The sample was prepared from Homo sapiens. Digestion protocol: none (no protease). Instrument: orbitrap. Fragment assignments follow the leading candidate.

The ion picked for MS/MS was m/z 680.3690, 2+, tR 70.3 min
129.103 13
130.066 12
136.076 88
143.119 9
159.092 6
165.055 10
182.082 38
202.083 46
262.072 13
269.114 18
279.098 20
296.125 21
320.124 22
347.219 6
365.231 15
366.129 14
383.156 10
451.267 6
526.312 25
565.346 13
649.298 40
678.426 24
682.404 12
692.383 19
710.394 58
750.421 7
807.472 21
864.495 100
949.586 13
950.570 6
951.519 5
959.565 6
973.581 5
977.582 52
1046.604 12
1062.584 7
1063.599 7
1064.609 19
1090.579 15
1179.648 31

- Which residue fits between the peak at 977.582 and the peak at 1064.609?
  Delta = 87.027; match: serine (S) (residue mass 87.032).

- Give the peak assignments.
  182.082 (y1 +Y), 296.125 (y2 +N), 383.156 (y3 +S), 365.231 (b3 +KVH), 565.346 (b5 +SL), 678.426 (b6 +L), 807.472 (b7 +E), 864.495 (b8 +G), 977.582 (b9 +I), 1064.609 (b10 +S), 279.098 (y2-NH3), 366.129 (y3-NH3), 347.219 (b3-H2O), 959.565 (b9-H2O), 1046.604 (b10-H2O), 949.586 (a9), 202.083 (internal SN), 451.267 (internal HSLL), 136.076 (imm Y)

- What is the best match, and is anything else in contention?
  - KVHSLLEGISNY	99%

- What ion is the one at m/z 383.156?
  The peak at m/z 383.156 is the ion y3, which here means the last 3 residues (SNY), charge 1+.

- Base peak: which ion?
  That peak, m/z 864.495, is b8: the first 8 residues (KVHSLLEG), charge 1+.

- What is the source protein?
  BTB/POZ domain-containing protein KCTD6 (KCTD6, Q8NC69), residues 148 to 159.